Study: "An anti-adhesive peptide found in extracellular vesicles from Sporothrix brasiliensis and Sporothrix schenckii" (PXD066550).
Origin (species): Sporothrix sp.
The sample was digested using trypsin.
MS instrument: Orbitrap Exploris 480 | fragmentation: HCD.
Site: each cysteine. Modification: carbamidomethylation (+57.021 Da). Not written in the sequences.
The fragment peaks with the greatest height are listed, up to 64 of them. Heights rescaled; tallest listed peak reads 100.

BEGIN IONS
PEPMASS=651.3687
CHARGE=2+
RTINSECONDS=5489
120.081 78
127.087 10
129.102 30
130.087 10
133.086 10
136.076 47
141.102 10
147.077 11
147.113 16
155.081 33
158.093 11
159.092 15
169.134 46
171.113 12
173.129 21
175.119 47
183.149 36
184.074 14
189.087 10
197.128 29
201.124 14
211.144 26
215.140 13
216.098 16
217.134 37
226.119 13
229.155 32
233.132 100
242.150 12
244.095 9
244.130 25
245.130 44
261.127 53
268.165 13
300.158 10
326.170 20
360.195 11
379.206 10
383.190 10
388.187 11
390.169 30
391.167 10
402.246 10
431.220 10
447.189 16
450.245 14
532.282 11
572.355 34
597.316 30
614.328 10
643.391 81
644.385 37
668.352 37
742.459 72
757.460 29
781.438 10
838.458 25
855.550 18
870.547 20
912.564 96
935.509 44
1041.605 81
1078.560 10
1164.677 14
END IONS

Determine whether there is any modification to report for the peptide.
Yes, the peptide bears oxidation on M1.

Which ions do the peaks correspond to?
158.093 is y1-NH3 | 175.119 is y1 | 197.128 is b2-CH4SO | 233.132 is a2 | 242.150 is int. AGL | 261.127 is b2 | 300.158 is int. LEG | 326.170 is b3-CH4SO | 390.169 is b3 | 402.246 is y3 | 447.189 is b4 | 572.355 is y5 | 643.391 is y6 | 742.459 is y7 | 855.550 is y8 | 912.564 is y9 | 1041.605 is y10

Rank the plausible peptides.
M[Oxidation]LEGLVAGLLNR
Posterior probability: 0.99
Not ruled out: none close

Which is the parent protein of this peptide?
Vacuolar protein sorting-associated protein 13 (VPS13, A0ABP0CE24, Sporothrix eucalyptigena), residues 1 to 12; it is shared, with other genes numbering 1.

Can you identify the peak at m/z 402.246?
m/z 402.246 is identified as y3, representing the last 3 residues (LNR), charge 1+.

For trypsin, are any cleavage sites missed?
No.